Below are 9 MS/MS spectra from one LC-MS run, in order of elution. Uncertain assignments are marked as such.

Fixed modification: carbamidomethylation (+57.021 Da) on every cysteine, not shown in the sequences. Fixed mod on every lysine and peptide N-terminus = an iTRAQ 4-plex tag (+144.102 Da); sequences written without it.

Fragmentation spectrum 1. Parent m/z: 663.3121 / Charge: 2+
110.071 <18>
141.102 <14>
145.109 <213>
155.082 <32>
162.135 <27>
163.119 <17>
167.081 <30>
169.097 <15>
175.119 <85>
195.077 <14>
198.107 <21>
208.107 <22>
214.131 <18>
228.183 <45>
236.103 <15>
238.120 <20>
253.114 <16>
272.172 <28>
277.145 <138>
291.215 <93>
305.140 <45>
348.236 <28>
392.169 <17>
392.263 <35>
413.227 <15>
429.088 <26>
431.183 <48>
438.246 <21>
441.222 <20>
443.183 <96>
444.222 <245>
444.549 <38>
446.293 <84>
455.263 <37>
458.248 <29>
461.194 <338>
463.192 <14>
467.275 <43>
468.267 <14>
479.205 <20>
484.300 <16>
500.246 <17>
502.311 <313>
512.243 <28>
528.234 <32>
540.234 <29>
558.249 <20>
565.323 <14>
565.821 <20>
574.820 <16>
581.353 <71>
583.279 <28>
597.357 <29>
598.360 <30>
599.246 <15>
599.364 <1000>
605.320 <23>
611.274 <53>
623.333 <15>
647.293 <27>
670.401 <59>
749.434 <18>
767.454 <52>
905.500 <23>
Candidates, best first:
- CSS(+79.97)PAPGPGK (confidence 95%)
Calculated mass: 1324.6090 Da
Error: +0.5 ppm
Backbone bonds with an ion: 8 of 9
Source protein: Actin-histidine N-methyltransferase (SETD3, Q86TU7)
Explained peaks:
291.215 y1
348.236 y2
502.311 y4
599.364 y5
670.401 y6
767.454 y7
305.140 b1
392.169 b2
484.300 y4-H2O
461.194 b3-H3PO4
558.249 b4-H3PO4
277.145 a1
141.102 internal PA-CO
155.082 internal PG
169.097 internal PA
145.109 intact tag

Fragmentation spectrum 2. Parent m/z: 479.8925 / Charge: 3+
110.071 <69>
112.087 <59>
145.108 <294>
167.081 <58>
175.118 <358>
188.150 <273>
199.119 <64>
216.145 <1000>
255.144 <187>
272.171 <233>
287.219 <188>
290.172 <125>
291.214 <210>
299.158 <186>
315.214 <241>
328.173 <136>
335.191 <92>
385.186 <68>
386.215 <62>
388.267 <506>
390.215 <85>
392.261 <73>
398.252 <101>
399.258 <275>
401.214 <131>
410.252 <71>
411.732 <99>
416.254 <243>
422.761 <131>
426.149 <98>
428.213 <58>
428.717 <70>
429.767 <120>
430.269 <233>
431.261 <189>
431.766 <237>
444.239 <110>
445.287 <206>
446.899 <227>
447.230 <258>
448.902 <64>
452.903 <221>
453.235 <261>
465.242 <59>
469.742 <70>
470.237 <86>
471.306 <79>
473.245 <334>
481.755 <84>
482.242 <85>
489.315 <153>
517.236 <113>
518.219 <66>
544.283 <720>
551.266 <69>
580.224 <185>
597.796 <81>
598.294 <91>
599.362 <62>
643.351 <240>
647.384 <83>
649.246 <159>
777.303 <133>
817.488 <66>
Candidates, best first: unidentified

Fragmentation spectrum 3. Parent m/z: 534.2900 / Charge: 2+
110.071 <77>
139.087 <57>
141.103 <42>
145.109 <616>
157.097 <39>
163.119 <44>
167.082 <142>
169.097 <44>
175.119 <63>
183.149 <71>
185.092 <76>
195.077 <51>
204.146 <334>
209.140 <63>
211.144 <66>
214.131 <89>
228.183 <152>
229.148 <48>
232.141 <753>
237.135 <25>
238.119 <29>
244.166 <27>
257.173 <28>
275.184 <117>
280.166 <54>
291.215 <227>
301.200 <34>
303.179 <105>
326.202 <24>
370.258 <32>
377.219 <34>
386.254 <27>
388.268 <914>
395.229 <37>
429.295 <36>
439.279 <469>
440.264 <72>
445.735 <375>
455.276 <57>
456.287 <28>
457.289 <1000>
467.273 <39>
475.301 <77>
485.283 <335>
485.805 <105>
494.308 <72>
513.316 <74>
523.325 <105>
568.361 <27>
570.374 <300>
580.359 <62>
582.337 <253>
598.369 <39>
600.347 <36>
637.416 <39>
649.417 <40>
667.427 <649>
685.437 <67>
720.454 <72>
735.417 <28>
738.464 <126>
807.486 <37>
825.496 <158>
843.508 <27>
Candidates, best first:
- SAPLS(+79.97)PK (confidence 90%)
Calculated mass: 1066.5667 Da
Error: -1.2 ppm
Backbone bonds with an ion: 5 of 6
Explained peaks:
291.215 y1
388.268 y2
232.141 b1
303.179 b2
513.316 b4
370.258 y2-H2O
457.289 y3-H3PO4
570.374 y4-H3PO4
667.427 y5-H3PO4
738.464 y6-H3PO4
582.337 b5-H3PO4
204.146 a1
275.184 a2
141.103 internal AP-CO
169.097 internal AP
183.149 internal PL-CO
211.144 internal PL
145.109 intact tag

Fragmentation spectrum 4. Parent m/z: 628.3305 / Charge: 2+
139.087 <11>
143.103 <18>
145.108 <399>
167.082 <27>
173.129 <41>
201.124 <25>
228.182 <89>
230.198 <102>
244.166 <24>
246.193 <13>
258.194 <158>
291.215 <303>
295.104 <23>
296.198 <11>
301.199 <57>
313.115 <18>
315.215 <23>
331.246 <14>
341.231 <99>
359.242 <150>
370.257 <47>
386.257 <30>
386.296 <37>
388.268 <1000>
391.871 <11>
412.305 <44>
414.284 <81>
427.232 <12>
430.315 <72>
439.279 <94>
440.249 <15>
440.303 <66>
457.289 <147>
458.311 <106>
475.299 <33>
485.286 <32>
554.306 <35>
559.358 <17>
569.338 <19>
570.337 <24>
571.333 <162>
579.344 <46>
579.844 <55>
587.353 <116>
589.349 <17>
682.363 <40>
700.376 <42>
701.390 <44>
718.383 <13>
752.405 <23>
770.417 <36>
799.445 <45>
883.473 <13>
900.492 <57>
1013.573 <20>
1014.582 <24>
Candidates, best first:
- LTVENS(+79.97)PK (confidence 90%)
Calculated mass: 1254.6465 Da
Error: -0.0 ppm
Backbone bonds with an ion: 7 of 7
Explained peaks:
291.215 y1
388.268 y2
258.194 b1
359.242 b2
458.311 b3
587.353 b4
701.390 b5
370.257 y2-H2O
457.289 y3-H3PO4
571.333 y4-H3PO4
700.376 y5-H3PO4
799.445 y6-H3PO4
900.492 y7-H3PO4
341.231 b2-H2O
440.303 b3-H2O
569.338 b4-H2O
770.417 b6-H3PO4
230.198 a1
331.246 a2
430.315 a3
559.358 a4
579.344 prec-H3PO4(2+)
173.129 internal TV-CO
201.124 internal TV
145.108 intact tag
579.844 prec-H3PO4(2+)+i

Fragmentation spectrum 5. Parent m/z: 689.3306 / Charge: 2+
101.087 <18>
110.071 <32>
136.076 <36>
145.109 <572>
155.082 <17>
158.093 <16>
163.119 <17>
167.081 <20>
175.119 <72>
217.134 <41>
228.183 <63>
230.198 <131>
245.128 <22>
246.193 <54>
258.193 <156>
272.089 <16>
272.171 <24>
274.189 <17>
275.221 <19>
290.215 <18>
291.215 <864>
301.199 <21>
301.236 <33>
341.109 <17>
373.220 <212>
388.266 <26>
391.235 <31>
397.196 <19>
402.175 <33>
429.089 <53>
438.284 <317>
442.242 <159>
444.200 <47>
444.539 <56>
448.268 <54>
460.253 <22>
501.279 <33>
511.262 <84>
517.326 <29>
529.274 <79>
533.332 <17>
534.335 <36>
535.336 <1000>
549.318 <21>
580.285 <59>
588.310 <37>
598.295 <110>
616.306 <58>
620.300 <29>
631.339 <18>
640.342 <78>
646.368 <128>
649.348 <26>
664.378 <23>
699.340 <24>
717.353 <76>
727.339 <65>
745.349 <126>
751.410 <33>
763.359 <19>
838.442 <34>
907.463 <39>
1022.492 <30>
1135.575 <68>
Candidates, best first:
- LDS(+79.97)SSEPFK (confidence 75%)
- LDSS(+79.97)SEPFK (confidence 20%)
Source protein: TSC22 domain family protein 1 (TSC22D1, Q15714)
Explained peaks under the best match:
291.215 y1
438.284 y2
535.336 y3
664.378 y4
751.410 y5
838.442 y6
258.193 b1
373.220 b2
274.189 y1-NH3
517.326 y3-H2O
646.368 y4-H2O
907.463 y7-H3PO4
1022.492 y8-H3PO4
442.242 b3-H3PO4
529.274 b4-H3PO4
616.306 b5-H3PO4
745.349 b6-H3PO4
230.198 a1
640.342 prec-H3PO4(2+)
217.134 internal PF-CO
245.128 internal PF
145.109 intact tag

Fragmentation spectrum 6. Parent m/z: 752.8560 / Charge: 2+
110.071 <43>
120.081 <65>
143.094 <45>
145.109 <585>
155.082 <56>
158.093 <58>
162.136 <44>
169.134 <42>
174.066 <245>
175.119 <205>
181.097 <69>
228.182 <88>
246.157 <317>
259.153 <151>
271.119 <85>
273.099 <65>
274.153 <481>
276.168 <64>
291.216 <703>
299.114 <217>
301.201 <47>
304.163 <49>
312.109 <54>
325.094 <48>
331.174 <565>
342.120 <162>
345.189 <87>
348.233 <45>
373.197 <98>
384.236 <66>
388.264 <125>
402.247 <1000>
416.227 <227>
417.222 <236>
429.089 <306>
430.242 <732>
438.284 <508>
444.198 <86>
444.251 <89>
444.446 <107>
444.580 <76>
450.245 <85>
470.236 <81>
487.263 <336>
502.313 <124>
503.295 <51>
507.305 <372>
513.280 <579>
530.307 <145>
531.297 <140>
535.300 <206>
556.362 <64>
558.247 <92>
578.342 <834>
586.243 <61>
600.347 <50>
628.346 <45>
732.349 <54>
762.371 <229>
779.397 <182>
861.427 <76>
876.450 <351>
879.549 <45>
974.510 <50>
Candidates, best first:
- DLDRYS(+79.97)ERAR (confidence 65%)
- another sequence or form (confidence 35%)
Explained peaks:
175.119 y1
246.157 y2
402.247 y3
531.297 y4
158.093 y1-NH3
513.280 y4-H2O
558.247 y8-NH3(2+)
470.236 b3-H2O
876.450 b6-H3PO4
145.109 intact tag

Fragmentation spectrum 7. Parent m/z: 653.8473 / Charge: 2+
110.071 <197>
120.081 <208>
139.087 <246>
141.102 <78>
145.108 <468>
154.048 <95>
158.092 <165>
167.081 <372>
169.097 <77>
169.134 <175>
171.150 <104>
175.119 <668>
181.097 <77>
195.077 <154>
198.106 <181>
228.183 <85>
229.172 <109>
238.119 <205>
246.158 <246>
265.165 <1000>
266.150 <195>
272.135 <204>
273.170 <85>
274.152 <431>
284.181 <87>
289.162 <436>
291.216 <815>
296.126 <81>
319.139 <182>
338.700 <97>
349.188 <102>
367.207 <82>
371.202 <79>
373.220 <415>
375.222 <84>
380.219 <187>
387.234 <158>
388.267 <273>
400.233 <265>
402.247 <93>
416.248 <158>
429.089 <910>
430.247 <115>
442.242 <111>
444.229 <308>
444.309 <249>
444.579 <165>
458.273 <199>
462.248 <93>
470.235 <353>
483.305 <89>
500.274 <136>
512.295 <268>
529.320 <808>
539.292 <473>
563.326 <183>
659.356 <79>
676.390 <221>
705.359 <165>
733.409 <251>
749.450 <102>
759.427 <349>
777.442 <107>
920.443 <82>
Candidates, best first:
- EIAAVFQDNR (confidence 90%)
Calculated mass: 1305.6799 Da
Error: +0.1 ppm
Backbone bonds with an ion: 5 of 9
Source protein: Large ribosomal subunit protein uL10m (MRPL10, Q7Z7H8)
Explained peaks:
175.119 y1
289.162 y2
274.152 b1
387.234 b2
458.273 b3
158.092 y1-NH3
272.135 y2-NH3
246.158 a1
120.081 imm F
145.108 intact tag

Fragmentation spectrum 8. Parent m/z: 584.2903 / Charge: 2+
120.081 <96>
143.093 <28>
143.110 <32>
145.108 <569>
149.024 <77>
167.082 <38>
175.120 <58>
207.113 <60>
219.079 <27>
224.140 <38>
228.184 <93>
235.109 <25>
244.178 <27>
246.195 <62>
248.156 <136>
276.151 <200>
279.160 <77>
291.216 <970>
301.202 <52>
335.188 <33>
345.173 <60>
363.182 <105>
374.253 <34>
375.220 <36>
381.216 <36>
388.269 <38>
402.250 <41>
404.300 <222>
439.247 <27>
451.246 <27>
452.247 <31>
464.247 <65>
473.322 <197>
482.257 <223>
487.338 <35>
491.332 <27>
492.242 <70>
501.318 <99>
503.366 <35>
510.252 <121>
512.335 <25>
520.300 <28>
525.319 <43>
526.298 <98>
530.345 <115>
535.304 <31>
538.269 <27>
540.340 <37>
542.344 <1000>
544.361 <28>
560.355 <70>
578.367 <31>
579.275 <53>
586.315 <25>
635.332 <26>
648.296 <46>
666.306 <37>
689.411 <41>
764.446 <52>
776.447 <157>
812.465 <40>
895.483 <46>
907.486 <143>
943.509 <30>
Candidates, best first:
- MSFS(+79.97)SLK (confidence 70%)
- MSFSS(+79.97)LK (confidence 20%)
Source protein: Merlin (NF2, P35240)
Explained peaks under the best match:
291.216 y1
404.300 y2
491.332 y3
276.151 b1
363.182 b2
510.252 b3
473.322 y3-H2O
560.355 y4-H3PO4
345.173 b2-H2O
492.242 b3-H2O
579.275 b4-H3PO4
666.306 b5-H3PO4
248.156 a1
335.188 a2
482.257 a3
535.304 prec-H3PO4(2+)
207.113 internal SF-CO
235.109 internal SF
120.081 imm F
145.108 intact tag

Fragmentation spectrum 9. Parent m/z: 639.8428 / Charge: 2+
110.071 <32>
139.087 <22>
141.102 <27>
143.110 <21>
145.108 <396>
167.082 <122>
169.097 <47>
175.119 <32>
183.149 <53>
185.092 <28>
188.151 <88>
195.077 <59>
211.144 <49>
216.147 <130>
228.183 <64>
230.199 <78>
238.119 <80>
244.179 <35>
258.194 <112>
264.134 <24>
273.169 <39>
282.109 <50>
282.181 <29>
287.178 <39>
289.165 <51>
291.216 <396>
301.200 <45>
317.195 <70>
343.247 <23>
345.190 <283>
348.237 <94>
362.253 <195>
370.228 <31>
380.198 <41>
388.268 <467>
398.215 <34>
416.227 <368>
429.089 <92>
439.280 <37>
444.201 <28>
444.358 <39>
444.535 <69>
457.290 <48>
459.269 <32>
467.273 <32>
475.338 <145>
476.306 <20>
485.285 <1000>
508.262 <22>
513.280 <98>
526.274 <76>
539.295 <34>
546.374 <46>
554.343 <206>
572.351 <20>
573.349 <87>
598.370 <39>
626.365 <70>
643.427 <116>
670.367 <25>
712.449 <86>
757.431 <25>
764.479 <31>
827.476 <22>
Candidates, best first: unknown

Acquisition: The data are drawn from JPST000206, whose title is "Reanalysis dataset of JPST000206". Sample origin: Homo sapiens. Quantitative phosphoproteomics comparing a metastatic clone of the colorectal cancer cell line HCT116 with its non-metastatic parent clone. The sample: strain: HCT116; material: cells; extract: IMAC phosphopeptide enrichment; itraq mix: metastatic clone (116, 117) and non-metastatic parent clone (114, 115). For digestion, trypsin was used. Note that the instrument was LTQ Orbitrap Velos.